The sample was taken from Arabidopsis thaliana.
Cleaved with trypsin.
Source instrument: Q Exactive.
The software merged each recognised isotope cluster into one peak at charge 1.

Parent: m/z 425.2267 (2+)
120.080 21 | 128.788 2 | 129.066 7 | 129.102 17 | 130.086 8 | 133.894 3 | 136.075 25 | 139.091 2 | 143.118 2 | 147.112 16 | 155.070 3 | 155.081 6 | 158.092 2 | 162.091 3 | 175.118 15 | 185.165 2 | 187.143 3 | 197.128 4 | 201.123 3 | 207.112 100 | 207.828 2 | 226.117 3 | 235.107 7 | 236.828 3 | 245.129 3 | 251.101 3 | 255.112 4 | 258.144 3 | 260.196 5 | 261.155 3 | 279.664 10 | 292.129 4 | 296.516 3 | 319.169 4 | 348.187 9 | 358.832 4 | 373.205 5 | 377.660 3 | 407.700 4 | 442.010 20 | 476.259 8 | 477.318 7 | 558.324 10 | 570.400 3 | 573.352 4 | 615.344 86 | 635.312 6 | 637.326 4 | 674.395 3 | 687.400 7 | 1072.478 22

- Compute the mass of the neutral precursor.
  The calculation (m/z − 1.00728) × 2 returns 848.439 Da.

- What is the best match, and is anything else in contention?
  1) SFGPLSNK (good, 95%)

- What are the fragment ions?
  - 120.080: immonium F
- 129.102: y(1)-H2O+
- 130.086: y(1)-NH3+
- 147.112: y(1)+
- 155.081: int GP
- 201.123: int LS
- 207.112: a(2)+
- 235.107: b(2)+
- 261.155: y(2)+
- 279.664: y(5)++
- 292.129: b(3)+
- 348.187: y(3)+
- 558.324: y(5)+
- 615.344: y(6)+

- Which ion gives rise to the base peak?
  m/z 207.112, ion a(2)+, the first 2 residues (SF), charge 1+, minus CO.

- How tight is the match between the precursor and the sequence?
  m/z calculated: 425.2269. Resulting error: -0.4 ppm.

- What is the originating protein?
  ZFYVE26-like TPR repeats domain-containing protein (C24_LOCUS8816, A0A5S9X165), residues 1037 to 1044 (not unique: other genes encoding it, 4).